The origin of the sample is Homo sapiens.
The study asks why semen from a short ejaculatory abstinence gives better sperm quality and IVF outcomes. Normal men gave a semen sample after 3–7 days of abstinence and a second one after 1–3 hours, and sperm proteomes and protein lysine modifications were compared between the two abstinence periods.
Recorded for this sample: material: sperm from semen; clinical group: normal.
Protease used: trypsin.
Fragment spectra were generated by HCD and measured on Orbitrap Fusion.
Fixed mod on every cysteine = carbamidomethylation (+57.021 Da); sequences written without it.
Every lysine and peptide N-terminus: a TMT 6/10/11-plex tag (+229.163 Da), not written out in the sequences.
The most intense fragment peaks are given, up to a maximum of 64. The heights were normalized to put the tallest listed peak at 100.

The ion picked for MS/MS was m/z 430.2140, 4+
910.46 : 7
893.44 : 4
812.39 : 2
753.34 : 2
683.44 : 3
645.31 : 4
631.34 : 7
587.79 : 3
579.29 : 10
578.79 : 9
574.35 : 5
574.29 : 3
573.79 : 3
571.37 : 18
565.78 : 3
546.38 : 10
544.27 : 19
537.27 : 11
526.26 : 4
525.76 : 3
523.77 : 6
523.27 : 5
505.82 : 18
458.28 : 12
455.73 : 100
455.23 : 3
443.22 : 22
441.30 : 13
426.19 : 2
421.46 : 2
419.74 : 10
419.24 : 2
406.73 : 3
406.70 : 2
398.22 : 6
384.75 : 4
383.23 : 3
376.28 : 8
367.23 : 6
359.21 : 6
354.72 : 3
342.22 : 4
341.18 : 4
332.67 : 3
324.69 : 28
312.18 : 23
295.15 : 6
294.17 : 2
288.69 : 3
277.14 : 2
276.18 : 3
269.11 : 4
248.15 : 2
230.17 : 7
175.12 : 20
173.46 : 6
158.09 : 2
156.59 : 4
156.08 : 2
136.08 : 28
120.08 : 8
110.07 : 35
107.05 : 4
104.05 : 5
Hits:
- RFDFDYTTMHR: 99%
Mods: only the fixed ones
Elemental formula: C74[13C]4H113N20[15N]O21S
Precursor mass error: +1.4 ppm
Species: Homo sapiens
Precursor neutral mass: 1716.827 Da
Marked peaks: imm M = 104.05; imm H = 110.07; imm F = 120.08; imm Y = 136.08; y2++ = 156.59; y1-NH3 = 158.09; y1 = 175.12; cleaved tag = 230.17; internal MH = 269.11; y2-H2O = 294.17; y2-NH3 = 295.15; y2 = 312.18; b3++ = 324.69; b4++ = 398.22; y3-NH3 = 426.19; y3 = 443.22; b5++ = 455.73; b6++ = 537.27; y4 = 544.27; b7-H2O++ = 578.79; b7-H2O++ iso1 = 579.29; b7++ = 587.79; b3-NH3 = 631.34; y5 = 645.31; b5-NH3 = 893.44; b5 = 910.46